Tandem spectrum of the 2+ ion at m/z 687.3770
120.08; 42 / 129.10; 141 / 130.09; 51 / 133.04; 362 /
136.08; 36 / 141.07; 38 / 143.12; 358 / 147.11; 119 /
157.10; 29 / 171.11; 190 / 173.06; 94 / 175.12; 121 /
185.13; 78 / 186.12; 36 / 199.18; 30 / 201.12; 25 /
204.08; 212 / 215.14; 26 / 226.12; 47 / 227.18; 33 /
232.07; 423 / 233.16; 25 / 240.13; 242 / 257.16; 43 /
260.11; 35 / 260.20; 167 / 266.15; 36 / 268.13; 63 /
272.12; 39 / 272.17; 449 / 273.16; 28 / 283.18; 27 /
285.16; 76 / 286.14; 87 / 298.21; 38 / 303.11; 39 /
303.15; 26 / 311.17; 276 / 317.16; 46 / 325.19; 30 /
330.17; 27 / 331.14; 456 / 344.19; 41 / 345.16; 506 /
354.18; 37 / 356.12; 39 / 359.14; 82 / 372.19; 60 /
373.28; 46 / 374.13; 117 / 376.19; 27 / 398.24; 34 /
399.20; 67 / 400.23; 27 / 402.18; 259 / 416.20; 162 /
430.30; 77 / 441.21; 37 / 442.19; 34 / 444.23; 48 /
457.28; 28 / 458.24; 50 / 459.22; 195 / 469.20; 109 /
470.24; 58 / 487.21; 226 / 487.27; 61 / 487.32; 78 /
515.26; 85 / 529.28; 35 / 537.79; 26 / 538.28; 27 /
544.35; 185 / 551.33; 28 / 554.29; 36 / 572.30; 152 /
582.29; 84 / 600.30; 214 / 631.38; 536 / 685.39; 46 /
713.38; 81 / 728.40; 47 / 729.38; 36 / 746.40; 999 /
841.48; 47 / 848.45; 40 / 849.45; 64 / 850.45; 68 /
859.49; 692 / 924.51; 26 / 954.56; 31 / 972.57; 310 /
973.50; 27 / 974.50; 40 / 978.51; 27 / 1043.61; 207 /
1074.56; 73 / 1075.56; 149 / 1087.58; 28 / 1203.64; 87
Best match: AVC[+57.0215]ALLN[+0.9840]SGGGIIK - 99%
Mods: carbamidomethylation on C3 and deamidation on N7 | Chemical formula: C59H104N16O19S | Calculated mass: 1372.7384 Da | Error: +0.7 ppm | Intensity explained: 61% | From protein: Schlafen family member 5 (SLFN5, Q08AF3) | Species: Homo sapiens
Peaks accounted for: y8 = 746.40, y9 = 859.49, y7 = 631.38, int(C[+57.0215]AL) = 345.16, b3 = 331.14, int(C[+57.0215]A) = 232.07, imm. C(cam) = 133.04, a2 = 143.12, y10 = 972.57, b4 = 402.18, int(C[+57.0215]A-CO) = 204.08, y11 = 1043.61, b2 = 171.11, y6 = 544.35, y2 = 260.20, y1-H2O = 129.10, y1 = 147.11, y12 = 1203.64, b5 = 515.26, int(AL) = 185.13, y5 = 487.32, y4 = 430.30, int(GGGI) = 285.16, a5 = 487.27, y1-NH3 = 130.09, int(C[+57.0215]ALL) = 458.24, int(VC[+57.0215]AL) = 444.23, y9-H2O = 841.48, y8-H2O = 728.40, y3 = 373.28, int(ALL) = 298.21, y8-NH3 = 729.38, int(VC[+57.0215]) = 260.11, int(LL) = 227.18, y10-H2O = 954.56, int(LL-CO) = 199.18, a3 = 303.15

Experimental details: The sample material stems from Homo sapiens. Experimental condition: clinical group: histologically normal; time: adult; material: CD4+ T cells; extract: basic reversed-phase peptide fractionation; method: basic reversed-phase fractionation, LTQ Orbitrap Elite; fraction: 19. Enzyme used for proteolysis: trypsin. The data were collected using HCD fragmentation.